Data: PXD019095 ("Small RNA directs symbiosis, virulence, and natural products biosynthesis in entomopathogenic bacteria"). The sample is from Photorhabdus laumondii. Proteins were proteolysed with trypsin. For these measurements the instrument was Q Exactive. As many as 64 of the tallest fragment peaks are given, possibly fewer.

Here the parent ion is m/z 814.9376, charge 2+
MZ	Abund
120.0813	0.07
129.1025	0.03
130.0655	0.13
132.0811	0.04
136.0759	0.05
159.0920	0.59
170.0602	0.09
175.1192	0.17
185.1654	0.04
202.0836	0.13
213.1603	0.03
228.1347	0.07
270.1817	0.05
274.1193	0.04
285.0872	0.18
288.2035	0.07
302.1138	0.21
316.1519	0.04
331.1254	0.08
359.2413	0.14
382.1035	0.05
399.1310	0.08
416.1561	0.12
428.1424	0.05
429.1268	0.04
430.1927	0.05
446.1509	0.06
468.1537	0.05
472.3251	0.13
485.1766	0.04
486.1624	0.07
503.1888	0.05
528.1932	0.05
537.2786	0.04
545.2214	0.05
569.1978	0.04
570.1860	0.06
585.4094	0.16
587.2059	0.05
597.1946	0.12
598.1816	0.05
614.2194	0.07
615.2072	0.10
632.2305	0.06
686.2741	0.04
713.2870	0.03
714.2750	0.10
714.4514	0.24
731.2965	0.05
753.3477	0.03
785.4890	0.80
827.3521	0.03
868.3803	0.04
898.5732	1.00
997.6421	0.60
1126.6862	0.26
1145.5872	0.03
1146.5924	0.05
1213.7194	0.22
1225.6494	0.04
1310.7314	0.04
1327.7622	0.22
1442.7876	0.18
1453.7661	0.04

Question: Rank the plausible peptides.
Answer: WDNSEVIAEILALR
P(correct): 0.99

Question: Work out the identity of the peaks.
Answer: 175.1192 is y(1), 288.2035 is y(2), 359.2413 is y(3), 472.3251 is y(4), 585.4094 is y(5), 714.4514 is y(6), 785.4890 is y(7), 898.5732 is y(8), 997.6421 is y(9), 1126.6862 is y(10), 1213.7194 is y(11), 1327.7622 is y(12), 1442.7876 is y(13), 302.1138 is b(2), 416.1561 is b(3), 503.1888 is b(4), 632.2305 is b(5), 731.2965 is b(6), 1310.7314 is y(12)-NH3, 399.1310 is b(3)-NH3, 485.1766 is b(4)-H2O, 486.1624 is b(4)-NH3, 614.2194 is b(5)-H2O, 615.2072 is b(5)-NH3, 713.2870 is b(6)-H2O, 714.2750 is b(6)-NH3, 827.3521 is b(7)-NH3, 274.1193 is a(2), 185.1654 is int VI-CO, 202.0836 is int NS, 213.1603 is int VI, 316.1519 is int SEV, 331.1254 is int NSE, 430.1927 is int NSEV, 446.1509 is int DNSE, 159.0920 is immonium W

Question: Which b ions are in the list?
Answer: b2, b3, b4, b5 and b6.

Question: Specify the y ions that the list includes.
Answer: y1, y2, y3, y4, y5, y6, y7, y8, y9, y10, y11, y12 and y13.

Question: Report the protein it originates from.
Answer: oligopeptidase A (prlC, A0A6L9JNL0), residues 253 to 266.